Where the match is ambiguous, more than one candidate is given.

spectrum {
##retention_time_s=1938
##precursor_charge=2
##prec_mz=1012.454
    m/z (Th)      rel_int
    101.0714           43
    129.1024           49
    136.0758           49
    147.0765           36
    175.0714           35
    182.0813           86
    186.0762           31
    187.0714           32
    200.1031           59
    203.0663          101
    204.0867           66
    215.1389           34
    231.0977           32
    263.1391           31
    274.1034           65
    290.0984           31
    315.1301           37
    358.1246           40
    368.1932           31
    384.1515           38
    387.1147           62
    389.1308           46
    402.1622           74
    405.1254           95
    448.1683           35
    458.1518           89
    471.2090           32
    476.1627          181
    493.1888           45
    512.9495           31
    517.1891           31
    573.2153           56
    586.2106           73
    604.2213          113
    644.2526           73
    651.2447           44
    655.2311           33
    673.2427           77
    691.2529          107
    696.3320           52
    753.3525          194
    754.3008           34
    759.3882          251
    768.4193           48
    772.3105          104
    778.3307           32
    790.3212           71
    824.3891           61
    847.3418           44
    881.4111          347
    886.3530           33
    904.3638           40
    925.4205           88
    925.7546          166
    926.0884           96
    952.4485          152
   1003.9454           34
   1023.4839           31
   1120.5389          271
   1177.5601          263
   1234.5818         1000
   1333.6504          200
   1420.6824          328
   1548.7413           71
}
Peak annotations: 696.3320: y6+; 753.3525: y7+; 824.3891: y8+; 881.4111: y9+; 952.4485: y10+; 1023.4839: y11+; 1120.5389: y12+; 1177.5601: y13+; 1234.5818: y14+; 1333.6504: y15+; 1420.6824: y16+; 1548.7413: y17+; 203.0663: b2+; 290.0984: b3+; 405.1254: b4+; 476.1627: b5+; 604.2213: b6+; 691.2529: b7+; 790.3212: b8+; 847.3418: b9+; 904.3638: b10+; 387.1147: b4-H2O+; 458.1518: b5-H2O+; 586.2106: b6-H2O+; 673.2427: b7-H2O+; 772.3105: b8-H2O+; 886.3530: b10-H2O+; 175.0714: a2+; 448.1683: a5+; 1003.9454: parent-NH3++; 187.0714: internal-DA; 200.1031: internal-AQ; 231.0977: internal-TE; 274.1034: internal-SDA; 315.1301: internal-DAQ; 368.1932: internal-PAAGA; 389.1308: internal-DSDA; 402.1622: internal-SDAQ; 101.0714: imm(Q); 136.0758: imm(Y)
Peptide: SDSDAQSVGGPAAGAGGRYTEA
Match confidence: confident
Formula: C81H126N26O35 | Monoisotopic mass: 2022.8879 Da | Matched intensity: 76% | Bonds covered: 15 of 21 | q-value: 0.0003 | Protein: Serine/threonine-protein kinase LMTK1 (Aatk, Q80YE4) | Taxon: Mus musculus | Order not shown by the fragments: S1-D2, G17-A22

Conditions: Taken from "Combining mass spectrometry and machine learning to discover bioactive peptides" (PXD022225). The sample material stems from Mus musculus. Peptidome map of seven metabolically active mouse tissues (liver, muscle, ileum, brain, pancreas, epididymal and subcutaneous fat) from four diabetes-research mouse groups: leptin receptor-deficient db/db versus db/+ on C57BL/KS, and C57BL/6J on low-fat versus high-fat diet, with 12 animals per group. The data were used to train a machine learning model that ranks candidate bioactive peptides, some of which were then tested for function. Digestion protocol: none (no protease). Precursors were fragmented using HCD.